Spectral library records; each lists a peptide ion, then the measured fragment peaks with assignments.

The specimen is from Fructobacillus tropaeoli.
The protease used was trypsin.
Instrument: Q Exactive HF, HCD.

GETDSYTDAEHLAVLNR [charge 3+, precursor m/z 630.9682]
70.066, 11; 72.081, 33 = imm. V; 74.061, 45 = imm. T; 84.045, 19 = imm. E-H2O;
86.097, 86 = imm. L/I; 101.071, 8; 102.055, 21 = imm. E; 110.072, 44 = imm. H;
120.081, 13; 124.039, 15; 129.102, 10; 136.076, 47 = imm. Y;
141.066, 61; 147.113, 8; 159.076, 99 = a2; 171.076, 19;
175.119, 19 = y1; 187.071, 100 = b2; 187.144, 14; 189.088, 13 = TD-CO internal;
201.087, 16 = AE internal; 212.613, 11; 212.640, 16; 217.082, 33 = TD internal;
221.128, 31; 223.108, 18 = SY-CO internal; 249.123, 11; 251.104, 10 = SY internal;
270.109, 8 = b3-H2O; 286.103, 11 = TDS-H2O internal; 288.119, 15 = b3; 289.161, 11 = y2;
304.114, 13 = TDS internal; 402.245, 24 = y3; 414.233, 8; 501.315, 17 = y4;
572.351, 48 = y5; 619.827, 10 = y11++; 685.437, 22 = y6; 822.493, 8 = y7
ID confidence: 99%

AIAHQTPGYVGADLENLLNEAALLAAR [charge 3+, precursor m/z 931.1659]
72.081, 42 = imm. V; 86.091, 6; 86.097, 100 = imm. L/I; 110.071, 6 = imm. H;
136.075, 17 = imm. Y; 155.081, 6 = PG internal; 157.133, 5 = a2; 175.118, 25 = y1;
183.114, 4; 200.139, 8 = NL-CO internal; 201.123, 8; 228.134, 12 = NL internal;
231.098, 15; 243.134, 11 = LE internal; 244.093, 24 = EN internal; 246.156, 27 = y2;
303.732, 27; 317.149, 5; 317.191, 52 = y3; 318.145, 5 = PGY internal;
329.182, 5; 343.159, 16 = VGAD internal; 344.176, 4; 357.176, 17 = LEN internal;
358.159, 5 = DLE internal; 393.224, 8 = b4; 417.213, 5 = PGYV internal; 430.275, 40 = y4;
521.285, 6 = b5; 543.364, 21 = y5; 585.284, 5; 604.322, 5 = b6-H2O;
614.399, 17 = y6; 622.329, 23 = b6; 641.307, 6 = b13++; 660.297, 6;
685.436, 19 = y7; 715.138, 8; 814.473, 6 = y8; 928.528, 6 = y9
ID confidence: 99%